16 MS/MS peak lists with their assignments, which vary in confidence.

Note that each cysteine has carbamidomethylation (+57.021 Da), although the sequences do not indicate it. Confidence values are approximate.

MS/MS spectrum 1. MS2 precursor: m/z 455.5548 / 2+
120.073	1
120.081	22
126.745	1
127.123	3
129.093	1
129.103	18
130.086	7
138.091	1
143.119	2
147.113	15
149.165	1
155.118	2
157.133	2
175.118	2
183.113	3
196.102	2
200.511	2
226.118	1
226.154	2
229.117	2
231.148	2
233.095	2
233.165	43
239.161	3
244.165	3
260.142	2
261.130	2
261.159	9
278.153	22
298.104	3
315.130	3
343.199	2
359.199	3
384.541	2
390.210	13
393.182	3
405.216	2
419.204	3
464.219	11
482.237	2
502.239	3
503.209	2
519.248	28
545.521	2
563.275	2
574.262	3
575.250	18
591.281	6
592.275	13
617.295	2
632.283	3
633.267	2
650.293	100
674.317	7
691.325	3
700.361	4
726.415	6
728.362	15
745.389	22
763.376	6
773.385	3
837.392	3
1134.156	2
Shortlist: unidentified

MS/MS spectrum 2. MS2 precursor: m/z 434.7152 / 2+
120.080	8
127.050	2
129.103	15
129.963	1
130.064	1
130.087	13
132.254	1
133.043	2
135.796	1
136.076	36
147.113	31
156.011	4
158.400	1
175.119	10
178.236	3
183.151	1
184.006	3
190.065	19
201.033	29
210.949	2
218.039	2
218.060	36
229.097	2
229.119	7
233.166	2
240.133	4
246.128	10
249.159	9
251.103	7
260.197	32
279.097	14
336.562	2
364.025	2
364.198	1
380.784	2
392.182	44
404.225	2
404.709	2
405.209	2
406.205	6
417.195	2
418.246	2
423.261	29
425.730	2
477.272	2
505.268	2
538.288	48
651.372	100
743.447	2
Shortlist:
1) GCLDYLK - 95%
Ions assigned:
651.372,y5
538.288,y4
392.182,int(LDY)
218.060,b2
136.076,imm(Y)
260.197,y2
147.113,y1
423.261,y3
190.065,a2
129.103,y1-H2O
279.097,int(DY)
130.087,y1-NH3
251.103,int(DY-CO)
229.119,int(LD)
406.205,y6++
505.268,int(LDYL)
133.043,imm(C(cam))

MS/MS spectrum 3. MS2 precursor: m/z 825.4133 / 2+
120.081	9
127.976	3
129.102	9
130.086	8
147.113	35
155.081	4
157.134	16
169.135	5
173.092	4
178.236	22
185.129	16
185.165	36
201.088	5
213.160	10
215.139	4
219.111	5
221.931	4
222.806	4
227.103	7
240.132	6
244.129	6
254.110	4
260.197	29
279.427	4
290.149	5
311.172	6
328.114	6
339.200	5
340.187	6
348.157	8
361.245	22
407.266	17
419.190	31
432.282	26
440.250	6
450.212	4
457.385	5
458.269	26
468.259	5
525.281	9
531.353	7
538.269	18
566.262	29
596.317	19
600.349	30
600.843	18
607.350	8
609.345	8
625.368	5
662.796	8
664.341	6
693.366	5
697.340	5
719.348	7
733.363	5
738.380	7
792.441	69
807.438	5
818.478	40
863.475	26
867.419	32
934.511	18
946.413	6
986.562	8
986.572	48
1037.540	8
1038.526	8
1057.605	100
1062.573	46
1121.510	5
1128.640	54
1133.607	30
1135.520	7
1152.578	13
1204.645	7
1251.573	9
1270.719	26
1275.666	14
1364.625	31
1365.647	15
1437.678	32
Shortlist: unidentified

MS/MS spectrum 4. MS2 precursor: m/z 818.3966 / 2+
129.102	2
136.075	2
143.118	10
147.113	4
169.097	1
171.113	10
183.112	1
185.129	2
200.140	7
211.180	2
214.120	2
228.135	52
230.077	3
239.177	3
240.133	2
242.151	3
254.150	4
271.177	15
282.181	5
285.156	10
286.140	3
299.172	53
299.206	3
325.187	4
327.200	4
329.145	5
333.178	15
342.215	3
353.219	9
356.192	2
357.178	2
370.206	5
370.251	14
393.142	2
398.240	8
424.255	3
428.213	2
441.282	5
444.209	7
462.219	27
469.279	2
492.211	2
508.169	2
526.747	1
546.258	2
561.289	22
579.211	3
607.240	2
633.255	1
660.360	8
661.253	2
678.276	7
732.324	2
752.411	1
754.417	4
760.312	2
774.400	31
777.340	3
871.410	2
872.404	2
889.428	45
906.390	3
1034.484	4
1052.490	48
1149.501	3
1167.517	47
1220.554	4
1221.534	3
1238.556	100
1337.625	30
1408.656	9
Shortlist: unidentified

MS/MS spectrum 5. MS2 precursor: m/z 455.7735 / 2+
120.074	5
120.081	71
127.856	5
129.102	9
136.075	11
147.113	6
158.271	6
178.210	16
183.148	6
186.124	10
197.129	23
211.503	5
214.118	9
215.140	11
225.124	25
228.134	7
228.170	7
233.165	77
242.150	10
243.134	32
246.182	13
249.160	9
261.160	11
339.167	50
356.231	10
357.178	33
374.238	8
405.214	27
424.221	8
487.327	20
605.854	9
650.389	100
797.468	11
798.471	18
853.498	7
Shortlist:
1) LFYLQVK - 90%
Ions assigned:
650.389,y5
233.165,a2
120.081,imm(F)
405.214,int(YLQ)
487.327,y4
246.182,y2
136.075,imm(Y)
797.468,y6
261.160,b2
356.231,y3-H2O
242.150,int(LQ)
129.102,y1-H2O
424.221,b3
374.238,y3
228.170,y2-H2O
228.134,int(QV)
147.113,y1

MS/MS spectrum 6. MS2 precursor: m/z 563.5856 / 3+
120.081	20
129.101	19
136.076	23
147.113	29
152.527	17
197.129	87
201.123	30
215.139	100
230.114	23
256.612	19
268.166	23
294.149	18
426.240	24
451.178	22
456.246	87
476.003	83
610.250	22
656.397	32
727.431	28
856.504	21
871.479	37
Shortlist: unassigned

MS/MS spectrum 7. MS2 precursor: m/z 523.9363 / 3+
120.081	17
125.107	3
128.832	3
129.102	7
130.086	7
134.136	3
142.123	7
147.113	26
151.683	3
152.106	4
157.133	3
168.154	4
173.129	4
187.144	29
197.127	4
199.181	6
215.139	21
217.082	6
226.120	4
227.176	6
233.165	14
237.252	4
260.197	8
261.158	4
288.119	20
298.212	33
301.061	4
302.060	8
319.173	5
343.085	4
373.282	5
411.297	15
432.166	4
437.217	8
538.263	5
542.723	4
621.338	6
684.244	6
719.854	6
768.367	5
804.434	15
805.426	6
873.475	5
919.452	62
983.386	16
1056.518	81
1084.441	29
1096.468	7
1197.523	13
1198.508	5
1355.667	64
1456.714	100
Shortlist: unidentified

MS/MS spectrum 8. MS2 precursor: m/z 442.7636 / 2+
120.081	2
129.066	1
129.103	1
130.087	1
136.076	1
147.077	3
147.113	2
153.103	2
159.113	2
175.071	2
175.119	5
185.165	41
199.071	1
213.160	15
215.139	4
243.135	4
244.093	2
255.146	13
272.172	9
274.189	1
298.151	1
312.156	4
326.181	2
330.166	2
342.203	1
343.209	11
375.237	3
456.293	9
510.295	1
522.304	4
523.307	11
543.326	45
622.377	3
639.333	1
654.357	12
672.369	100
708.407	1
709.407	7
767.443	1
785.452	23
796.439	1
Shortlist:
1) VLESLAPR - 99%
Ions assigned:
672.369,y6
543.326,y5
185.165,a2
785.452,y7
213.160,b2
255.146,y2-NH3
654.357,y6-H2O
343.209,y3
272.172,y2
456.293,y4
175.119,y1
215.139,int(LE-CO)
312.156,int(LES-H2O)
243.135,int(LE)
330.166,int(LES)
326.181,y3-NH3
767.443,y7-H2O
342.203,b3

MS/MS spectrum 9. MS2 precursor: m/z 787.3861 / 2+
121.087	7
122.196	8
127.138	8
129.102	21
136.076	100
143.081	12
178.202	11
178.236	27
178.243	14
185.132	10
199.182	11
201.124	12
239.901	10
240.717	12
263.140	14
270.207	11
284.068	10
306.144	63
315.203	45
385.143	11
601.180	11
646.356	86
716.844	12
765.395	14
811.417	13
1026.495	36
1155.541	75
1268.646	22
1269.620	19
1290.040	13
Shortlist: not identified

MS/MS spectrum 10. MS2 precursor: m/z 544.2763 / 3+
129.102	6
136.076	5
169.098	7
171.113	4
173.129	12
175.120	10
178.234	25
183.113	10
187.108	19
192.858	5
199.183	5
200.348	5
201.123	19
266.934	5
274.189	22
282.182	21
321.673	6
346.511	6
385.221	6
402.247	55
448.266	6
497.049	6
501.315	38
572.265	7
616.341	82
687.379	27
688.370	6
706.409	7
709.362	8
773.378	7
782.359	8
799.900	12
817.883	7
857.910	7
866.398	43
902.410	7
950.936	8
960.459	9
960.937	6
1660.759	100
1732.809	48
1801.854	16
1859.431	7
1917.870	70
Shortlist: no confident match

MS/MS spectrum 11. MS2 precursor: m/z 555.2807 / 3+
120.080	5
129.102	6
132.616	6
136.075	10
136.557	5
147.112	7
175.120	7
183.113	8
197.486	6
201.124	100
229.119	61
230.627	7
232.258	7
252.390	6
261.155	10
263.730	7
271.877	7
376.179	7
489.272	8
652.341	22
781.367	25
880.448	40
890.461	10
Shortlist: unknown

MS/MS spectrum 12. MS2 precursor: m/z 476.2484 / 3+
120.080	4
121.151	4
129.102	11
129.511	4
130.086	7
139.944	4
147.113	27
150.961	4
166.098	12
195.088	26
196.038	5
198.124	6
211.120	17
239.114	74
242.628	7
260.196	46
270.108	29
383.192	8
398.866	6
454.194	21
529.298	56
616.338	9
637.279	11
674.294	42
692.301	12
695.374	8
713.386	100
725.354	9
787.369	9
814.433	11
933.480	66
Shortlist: unassigned

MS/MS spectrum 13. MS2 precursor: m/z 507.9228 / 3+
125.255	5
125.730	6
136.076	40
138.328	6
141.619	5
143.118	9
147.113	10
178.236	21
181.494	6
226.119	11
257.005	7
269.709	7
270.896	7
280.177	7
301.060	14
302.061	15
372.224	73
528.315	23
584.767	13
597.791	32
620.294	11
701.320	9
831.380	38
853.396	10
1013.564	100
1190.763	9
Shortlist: no reliable match

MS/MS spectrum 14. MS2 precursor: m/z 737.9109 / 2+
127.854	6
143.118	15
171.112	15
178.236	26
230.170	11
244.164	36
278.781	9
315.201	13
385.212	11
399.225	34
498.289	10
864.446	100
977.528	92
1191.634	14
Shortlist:
1) VADVLTTKGCVRR - 65%
Ions assigned:
977.528,y8
399.225,int(ADVL)
171.112,b2
143.118,a2
385.212,b4
498.289,b5

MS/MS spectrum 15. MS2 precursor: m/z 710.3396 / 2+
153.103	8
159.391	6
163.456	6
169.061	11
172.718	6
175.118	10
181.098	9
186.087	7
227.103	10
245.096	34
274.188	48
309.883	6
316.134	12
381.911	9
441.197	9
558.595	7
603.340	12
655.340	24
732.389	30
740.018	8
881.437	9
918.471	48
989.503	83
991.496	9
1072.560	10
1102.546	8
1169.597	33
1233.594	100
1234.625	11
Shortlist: none found

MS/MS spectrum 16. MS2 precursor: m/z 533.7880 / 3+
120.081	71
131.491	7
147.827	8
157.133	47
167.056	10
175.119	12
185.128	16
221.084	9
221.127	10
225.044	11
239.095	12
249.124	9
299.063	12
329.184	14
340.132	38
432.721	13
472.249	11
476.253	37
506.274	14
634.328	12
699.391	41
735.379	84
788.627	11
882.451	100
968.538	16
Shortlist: unidentified

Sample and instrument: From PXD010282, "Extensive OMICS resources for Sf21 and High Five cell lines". Species in the dataset: Spodoptera frugiperda and Trichoplusia ni. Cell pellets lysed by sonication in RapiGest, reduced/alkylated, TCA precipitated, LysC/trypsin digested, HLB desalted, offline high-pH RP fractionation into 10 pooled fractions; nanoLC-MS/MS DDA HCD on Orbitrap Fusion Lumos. Digestion enzyme: trypsin. The peak lists were processed by MaxQuant, which moves fragments of known charge to their 1+ m/z.